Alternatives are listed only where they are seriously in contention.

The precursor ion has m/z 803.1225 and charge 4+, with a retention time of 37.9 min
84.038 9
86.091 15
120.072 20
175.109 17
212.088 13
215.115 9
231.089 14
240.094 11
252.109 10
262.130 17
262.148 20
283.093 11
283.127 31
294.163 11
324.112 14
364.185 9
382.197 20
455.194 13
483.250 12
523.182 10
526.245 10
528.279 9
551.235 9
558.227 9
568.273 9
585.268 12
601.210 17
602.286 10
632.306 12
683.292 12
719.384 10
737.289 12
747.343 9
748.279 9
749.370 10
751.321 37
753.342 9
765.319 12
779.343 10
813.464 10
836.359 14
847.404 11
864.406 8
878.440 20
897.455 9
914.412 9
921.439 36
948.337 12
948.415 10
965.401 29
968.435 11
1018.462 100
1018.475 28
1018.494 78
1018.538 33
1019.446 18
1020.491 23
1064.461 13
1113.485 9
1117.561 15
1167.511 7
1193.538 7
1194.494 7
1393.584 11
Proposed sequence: NPENYFAEVEQAAFTPANVVPGIGYSPD[Carbamidomethyl]R, probability 35%
What each peak is:
- b(4), 455.194
- b(6), 765.319
- b(7), 836.359
- y(7)-NH3, 847.404
- y(7), 864.406
- y(8), 921.439
- b(8), 965.401
- y(9), 1018.494
- b(9), 1064.461
- y(10), 1117.561

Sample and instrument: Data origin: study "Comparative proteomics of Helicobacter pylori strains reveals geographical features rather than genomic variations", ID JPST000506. Sample details: organism: Helicobacter pylori. Digestion of the proteins employed trypsin.